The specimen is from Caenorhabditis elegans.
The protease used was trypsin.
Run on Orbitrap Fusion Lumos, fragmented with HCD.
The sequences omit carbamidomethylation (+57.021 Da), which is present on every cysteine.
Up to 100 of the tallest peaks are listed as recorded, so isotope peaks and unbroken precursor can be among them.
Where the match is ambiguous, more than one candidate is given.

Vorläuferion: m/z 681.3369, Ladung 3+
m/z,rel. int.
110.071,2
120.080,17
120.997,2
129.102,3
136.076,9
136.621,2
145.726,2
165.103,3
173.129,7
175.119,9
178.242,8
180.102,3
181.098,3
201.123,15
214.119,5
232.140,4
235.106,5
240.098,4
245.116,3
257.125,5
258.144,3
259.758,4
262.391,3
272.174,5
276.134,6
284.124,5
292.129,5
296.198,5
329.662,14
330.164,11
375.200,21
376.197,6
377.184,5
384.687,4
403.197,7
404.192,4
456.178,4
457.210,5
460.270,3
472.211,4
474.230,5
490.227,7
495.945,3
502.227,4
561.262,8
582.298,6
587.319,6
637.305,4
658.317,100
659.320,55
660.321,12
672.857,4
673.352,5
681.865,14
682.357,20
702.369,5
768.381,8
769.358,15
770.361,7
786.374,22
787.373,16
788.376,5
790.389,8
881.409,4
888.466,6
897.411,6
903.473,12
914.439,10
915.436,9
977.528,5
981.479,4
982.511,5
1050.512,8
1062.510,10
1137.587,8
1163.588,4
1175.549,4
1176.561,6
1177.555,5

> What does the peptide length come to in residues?
It contains 18 residues.

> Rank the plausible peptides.
1) LSLGYAYVNFQQPADAER (almost certain, 99%)

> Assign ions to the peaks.
175.119  y1
375.200  y3
490.227  y4
561.262  y5
658.317  y6
329.662  y6^2+
786.374  y7
914.439  y8
1175.549  y10
201.123  b2
472.211  y4-18
384.687  y7-18^2+
897.411  y8-17
296.198  b3-18
587.319  b6-18
173.129  a2
214.119  VN internal
235.106  YA internal
257.125  QQ internal
258.144  SLG internal
276.134  FQ internal
284.124  PAD internal
292.129  GYA internal
377.184  YVN internal
404.192  FQQ internal
120.080  F immonium
136.076  Y immonium
330.164  y6^2+ isotope
659.320  y6 isotope
660.321  y6 2nd isotope
787.373  y7 isotope
788.376  y7 2nd isotope
915.436  y8 isotope
1176.561  y10 isotope
1177.555  y10 2nd isotope

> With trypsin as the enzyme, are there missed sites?
Count: 0.